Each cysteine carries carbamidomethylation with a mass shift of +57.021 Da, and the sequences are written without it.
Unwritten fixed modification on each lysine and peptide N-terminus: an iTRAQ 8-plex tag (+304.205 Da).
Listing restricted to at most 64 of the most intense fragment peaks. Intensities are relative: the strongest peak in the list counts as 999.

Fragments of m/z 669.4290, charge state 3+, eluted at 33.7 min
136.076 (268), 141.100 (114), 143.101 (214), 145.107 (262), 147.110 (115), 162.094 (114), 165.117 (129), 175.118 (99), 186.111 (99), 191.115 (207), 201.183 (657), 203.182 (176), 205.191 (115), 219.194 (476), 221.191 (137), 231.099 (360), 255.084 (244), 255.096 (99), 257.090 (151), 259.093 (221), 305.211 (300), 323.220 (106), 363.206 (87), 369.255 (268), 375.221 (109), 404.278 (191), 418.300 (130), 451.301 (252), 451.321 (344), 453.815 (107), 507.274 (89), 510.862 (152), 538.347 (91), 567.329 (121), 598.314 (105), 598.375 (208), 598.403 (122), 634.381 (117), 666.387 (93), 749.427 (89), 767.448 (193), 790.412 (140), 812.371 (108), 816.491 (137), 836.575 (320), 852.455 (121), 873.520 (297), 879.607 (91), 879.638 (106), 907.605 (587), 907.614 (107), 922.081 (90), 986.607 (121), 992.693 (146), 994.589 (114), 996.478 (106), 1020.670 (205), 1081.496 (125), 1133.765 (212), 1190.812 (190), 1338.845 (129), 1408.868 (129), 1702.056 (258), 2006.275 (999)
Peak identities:
y1 +K	451.321
y4 +FAF	816.491
y5 +G	873.520
y6 +L	986.607
b1 2+ +K	369.255
b2 +V	836.575
b3 +A	907.614
b4 2+ +I	510.862
b5 +L	1133.765
b6 +G	1190.812
a3	879.638
cleaved tag	305.211
Possible sequences:
1. KVAILGFAFK (98%)
PTMs: only the fixed ones
Chemical formula: C76[13C]21H160N21[15N]3O20
Precursor error: -10.2 ppm
Backbone bonds with an ion: 7 of 9
Protein's organism: Arachis hypogaea
Precursor neutral mass: 2005.265 Da

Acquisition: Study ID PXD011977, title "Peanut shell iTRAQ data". The sample is from Arachis hypogaea. Recorded for this sample: run type: fraction series; material: shell; extract: high-pH reversed-phase peptide fraction; itraq channels: mixed treatment conditions. The sample was digested using trypsin. Instrument: TripleTOF 5600.